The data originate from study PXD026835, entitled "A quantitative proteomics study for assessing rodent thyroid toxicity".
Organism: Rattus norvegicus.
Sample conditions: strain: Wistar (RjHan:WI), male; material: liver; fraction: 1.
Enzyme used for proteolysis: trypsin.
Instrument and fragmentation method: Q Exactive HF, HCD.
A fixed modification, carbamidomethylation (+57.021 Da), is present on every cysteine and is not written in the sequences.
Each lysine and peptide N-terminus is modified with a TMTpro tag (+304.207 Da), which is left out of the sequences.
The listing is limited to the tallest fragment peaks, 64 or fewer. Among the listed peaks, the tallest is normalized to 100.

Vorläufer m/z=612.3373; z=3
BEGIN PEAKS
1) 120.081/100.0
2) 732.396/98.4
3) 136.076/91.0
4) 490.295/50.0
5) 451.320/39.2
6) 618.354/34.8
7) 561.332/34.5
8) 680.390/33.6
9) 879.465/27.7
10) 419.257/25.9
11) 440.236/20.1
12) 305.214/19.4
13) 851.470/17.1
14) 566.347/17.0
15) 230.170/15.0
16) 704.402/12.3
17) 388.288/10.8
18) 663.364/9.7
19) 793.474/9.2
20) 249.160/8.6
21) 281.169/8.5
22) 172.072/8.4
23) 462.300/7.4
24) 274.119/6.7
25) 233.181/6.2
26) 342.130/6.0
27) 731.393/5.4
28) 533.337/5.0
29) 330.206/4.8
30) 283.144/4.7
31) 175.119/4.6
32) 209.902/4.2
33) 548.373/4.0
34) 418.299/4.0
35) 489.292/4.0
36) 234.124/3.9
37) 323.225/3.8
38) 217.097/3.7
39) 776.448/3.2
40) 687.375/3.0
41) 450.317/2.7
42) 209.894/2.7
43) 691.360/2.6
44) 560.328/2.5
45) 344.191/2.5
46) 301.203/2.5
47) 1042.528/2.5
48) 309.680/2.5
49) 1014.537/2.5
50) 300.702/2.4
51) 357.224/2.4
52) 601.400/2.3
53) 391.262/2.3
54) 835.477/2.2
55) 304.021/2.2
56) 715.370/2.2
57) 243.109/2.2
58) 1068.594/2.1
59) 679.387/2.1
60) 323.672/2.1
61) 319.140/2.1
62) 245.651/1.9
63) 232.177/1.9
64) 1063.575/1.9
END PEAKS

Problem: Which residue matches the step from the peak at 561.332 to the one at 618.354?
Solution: A gap of 57.022 fits glycine (G), residue mass 57.021.

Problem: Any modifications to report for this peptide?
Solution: No, there is none to report.

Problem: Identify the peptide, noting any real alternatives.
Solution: NAAGNFYINDK (99%)

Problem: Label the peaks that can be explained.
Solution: 451.32 y1, 566.35 y2, 680.39 y3, 793.47 y4, 419.26 b1, 490.30 b2, 561.33 b3, 618.35 b4, 732.40 b5, 879.47 b6, 1042.53 b7, 663.36 y3-17, 776.45 y4-17, 715.37 b5-17, 391.26 a1, 462.30 a2, 533.34 a3, 704.40 a5, 851.47 a6, 1014.54 a7, 172.07 internal GN, 243.11 internal AGN, 319.14 internal GNF, 120.08 F immonium, 136.08 Y immonium, 305.21 whole tag

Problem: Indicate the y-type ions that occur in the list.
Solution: y1, y2, y3 and y4.

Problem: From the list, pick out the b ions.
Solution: b1, b2, b3, b4, b5, b6 and b7.

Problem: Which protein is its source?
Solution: Delta-1-pyrroline-5-carboxylate dehydrogenase, mitochondrial (Aldh4a1, P0C2X9), residues 498 to 508 (other genes whose proteins hold it: 1).